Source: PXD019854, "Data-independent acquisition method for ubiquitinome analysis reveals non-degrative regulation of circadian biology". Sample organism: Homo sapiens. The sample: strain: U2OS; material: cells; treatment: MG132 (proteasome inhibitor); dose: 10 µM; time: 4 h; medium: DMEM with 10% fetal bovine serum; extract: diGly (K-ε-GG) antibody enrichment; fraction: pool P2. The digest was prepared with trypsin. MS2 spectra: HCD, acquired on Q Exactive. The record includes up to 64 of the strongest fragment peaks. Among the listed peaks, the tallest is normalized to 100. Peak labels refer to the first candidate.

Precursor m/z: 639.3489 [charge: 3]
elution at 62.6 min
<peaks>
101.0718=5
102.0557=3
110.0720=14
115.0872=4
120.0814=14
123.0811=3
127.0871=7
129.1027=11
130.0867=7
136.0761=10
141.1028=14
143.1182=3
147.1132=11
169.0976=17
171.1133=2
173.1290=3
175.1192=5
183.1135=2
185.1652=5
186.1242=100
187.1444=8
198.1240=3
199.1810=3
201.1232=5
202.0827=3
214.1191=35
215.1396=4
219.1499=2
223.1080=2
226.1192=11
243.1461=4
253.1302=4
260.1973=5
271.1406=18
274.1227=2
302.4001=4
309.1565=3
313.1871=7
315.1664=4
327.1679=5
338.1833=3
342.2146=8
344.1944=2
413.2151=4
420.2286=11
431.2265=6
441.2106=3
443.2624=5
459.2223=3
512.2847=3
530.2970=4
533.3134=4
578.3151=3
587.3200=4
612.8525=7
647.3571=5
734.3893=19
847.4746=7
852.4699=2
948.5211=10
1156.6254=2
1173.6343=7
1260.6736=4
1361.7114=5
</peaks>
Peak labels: Imm-Q = 101.0718; y1-H2O = 129.1027; y1-NH3 = 130.0867; y1 = 147.1132; LS-CO internal = 173.1290; LS-H2O internal = 183.1135; a2 = 186.1242; TL-CO internal = 187.1444; PQ-CO internal = 198.1240; LS internal = 201.1232; SN internal = 202.0827; b2 = 214.1191; TL internal = 215.1396; PQ internal = 226.1192; y2 = 260.1973; LC(+57.02) internal = 274.1227; PQT-H2O internal = 309.1565; b3 = 313.1871; LSN internal = 315.1664; PQT internal = 327.1679; VK(+114.04) internal = 342.2146; K(+114.04)T internal = 344.1944; K(+114.04)TS-H2O internal = 413.2151; y3 = 420.2286; K(+114.04)TS internal = 431.2265; VK(+114.04)T internal = 443.2624; VK(+114.04)TS internal = 530.2970; y4 = 533.3134; y10-H2O++ = 578.3151; y10++ = 587.3200; y5 = 647.3571; y6 = 734.3893; y7 = 847.4746; y8 = 948.5211; y10 = 1173.6343; y11 = 1260.6736; y12 = 1361.7114
Best match: NVVK(+114.04)TSPQTLSNLC(+57.02)LK, 0.99
Modifications: a diglycine remnant of ubiquitin on K4 and carbamidomethylation on C14; Molecular formula: C81H142N24O27S; Theoretical neutral mass: 1915.0197 Da; Share of listed intensity explained: 68%; Bond coverage: 13 of 15; Observed mass: 1915.025 Da; Stretches of unproven order: N1-V2, P7-Q8